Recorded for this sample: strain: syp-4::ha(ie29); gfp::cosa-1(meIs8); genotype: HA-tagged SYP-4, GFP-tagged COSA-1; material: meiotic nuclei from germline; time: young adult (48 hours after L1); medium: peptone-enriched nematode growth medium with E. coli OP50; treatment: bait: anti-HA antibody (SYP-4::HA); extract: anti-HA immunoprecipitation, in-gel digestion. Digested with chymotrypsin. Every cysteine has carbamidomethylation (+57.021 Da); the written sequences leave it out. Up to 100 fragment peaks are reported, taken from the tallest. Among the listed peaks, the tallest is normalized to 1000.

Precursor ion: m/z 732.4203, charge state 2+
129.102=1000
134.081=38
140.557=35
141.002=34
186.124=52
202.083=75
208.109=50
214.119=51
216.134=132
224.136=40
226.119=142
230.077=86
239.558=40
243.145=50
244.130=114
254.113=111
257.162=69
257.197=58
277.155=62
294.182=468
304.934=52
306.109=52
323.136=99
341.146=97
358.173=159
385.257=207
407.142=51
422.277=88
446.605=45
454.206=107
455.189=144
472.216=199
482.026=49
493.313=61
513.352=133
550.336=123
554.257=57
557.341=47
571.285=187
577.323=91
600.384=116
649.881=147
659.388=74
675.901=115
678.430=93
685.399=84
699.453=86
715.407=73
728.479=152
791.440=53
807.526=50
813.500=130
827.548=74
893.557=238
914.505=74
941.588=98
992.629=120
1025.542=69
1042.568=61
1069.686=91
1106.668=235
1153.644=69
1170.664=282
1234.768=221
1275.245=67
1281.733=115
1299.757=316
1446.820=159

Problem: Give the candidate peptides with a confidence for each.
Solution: NDKNVSKKGAKKF
Estimated confidence: 0.99
Other contenders: nothing close

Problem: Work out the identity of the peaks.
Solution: 294.182 = y2, 1170.664 = b11, 893.557 = y8, 1106.668 = y10, 1234.768 = y11, 385.257 = int. KKGA, 472.216 = b4, 571.285 = b5, 358.173 = b3, 649.881 = b12^2+, 455.189 = b4-17, 216.134 = int. SK, 550.336 = y5, 992.629 = y9, 1281.733 = b12-17, 244.130 = int. DK, 454.206 = b4-18, 341.146 = b3-17, 678.430 = y6, 577.323 = b11-17^2+, 422.277 = y3, 230.077 = b2, 202.083 = a2, 914.505 = b8, 1153.644 = b11-17, 1025.542 = b10-17, 257.162 = int. KGA, 277.155 = y2-17, 1042.568 = b10, 493.313 = y4, 257.197 = int. KK, 554.257 = b5-17, 186.124 = int. KG, 214.119 = int. NV, 243.145 = int. KN

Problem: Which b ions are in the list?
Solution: b2, b3, b4, b5, b8, b10, b11 and b12.